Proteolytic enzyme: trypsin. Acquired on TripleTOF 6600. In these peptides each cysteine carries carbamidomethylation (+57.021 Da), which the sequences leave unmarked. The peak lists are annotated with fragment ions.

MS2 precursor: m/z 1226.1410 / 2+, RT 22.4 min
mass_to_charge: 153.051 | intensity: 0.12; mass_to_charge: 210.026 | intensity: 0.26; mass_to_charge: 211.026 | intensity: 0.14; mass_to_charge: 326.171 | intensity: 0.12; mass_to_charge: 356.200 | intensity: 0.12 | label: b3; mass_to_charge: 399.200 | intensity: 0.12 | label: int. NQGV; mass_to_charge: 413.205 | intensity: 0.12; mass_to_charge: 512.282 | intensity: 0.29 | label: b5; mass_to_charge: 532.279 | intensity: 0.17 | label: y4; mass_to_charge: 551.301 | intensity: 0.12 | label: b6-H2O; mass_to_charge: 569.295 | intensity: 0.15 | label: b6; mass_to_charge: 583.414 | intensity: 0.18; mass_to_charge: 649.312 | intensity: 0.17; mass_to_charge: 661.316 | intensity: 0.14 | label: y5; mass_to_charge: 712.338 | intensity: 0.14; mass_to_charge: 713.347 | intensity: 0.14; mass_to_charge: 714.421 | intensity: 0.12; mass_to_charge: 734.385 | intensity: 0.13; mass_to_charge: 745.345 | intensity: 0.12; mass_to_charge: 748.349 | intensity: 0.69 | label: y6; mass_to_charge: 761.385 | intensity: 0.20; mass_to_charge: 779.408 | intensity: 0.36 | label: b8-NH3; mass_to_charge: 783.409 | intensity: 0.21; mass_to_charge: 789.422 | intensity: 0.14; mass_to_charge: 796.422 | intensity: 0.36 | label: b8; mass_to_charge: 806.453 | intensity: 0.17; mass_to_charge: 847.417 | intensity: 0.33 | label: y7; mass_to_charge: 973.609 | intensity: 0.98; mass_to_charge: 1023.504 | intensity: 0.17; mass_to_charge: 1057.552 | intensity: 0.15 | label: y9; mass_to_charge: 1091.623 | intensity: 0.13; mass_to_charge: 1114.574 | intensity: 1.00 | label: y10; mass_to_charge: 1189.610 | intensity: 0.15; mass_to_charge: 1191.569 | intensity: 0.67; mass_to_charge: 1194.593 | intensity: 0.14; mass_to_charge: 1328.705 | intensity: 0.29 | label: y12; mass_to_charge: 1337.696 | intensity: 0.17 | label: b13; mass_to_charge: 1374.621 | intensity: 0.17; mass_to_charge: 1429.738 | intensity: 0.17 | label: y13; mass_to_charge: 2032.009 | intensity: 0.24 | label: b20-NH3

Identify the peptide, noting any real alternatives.
LNQGVGLNPETTIGPLVSEEQQK, 99%